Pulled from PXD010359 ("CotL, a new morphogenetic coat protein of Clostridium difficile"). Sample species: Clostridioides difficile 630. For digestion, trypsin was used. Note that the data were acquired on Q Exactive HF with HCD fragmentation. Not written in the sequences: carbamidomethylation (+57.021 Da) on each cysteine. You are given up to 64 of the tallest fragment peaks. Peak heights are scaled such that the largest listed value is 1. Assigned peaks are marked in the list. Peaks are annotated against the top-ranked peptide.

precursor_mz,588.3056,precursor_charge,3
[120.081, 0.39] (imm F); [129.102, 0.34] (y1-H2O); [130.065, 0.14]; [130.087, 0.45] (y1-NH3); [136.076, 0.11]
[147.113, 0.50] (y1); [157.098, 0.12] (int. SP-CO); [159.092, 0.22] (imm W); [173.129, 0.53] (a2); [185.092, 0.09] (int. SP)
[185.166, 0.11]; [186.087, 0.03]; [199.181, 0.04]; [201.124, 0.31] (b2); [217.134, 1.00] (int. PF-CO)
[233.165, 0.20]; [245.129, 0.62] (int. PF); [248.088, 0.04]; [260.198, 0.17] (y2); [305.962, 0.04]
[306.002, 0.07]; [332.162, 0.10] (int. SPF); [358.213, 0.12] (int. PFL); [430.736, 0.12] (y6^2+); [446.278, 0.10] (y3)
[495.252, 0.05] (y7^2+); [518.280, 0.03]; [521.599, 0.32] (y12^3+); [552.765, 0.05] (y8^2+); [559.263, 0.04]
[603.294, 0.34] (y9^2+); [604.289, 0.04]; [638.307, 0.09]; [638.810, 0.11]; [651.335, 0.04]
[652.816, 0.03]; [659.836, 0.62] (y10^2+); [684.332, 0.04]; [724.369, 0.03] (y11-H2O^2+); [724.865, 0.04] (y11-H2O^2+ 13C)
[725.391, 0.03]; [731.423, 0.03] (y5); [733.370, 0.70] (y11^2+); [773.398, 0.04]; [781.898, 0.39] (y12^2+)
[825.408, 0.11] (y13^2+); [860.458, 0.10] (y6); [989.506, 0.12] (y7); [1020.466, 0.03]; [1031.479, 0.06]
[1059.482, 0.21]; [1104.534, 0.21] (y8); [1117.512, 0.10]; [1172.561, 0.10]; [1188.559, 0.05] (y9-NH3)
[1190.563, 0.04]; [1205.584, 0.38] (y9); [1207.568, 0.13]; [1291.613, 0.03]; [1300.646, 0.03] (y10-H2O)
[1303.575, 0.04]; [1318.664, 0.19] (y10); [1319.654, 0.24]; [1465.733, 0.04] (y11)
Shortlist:
  ISPFLTDEEREWLK (confidence 99%)
Modified residues: none
Precursor error: +0.7 ppm
Organism: Clostridioides difficile
Precursor neutral mass: 1761.895 Da
Residues the ladder does not order: R10-E11